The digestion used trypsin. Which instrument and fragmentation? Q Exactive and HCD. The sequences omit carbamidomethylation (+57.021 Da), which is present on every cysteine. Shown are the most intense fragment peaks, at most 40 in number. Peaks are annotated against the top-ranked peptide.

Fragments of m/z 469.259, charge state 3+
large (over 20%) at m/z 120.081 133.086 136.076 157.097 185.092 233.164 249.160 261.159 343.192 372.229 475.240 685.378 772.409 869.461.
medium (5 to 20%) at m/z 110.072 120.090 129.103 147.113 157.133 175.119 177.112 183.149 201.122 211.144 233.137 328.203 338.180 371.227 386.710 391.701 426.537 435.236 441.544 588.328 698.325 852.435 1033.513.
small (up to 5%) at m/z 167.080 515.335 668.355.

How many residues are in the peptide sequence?
Residue count: 11.

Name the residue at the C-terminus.
Residue: arginine (R).

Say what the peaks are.
175.119 is y1, 338.180 is y2, 475.240 is y3, 588.328 is y4, 685.378 is y5, 343.192 is y5^2+, 772.409 is y6, 386.710 is y6^2+, 869.461 is y7, 435.236 is y7^2+, 261.159 is b2, 668.355 is y5-NH3, 852.435 is y7-NH3, 233.164 is a2, 157.097 is internal-PS-CO, 167.080 is internal-PS-H2O, 183.149 is internal-PL-CO, 185.092 is internal-PS, 211.144 is internal-PL, 110.072 is immonium H, 120.081 is immonium F, 136.076 is immonium Y

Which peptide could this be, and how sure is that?
- IFLYPSPLHYR [near certain, 99%]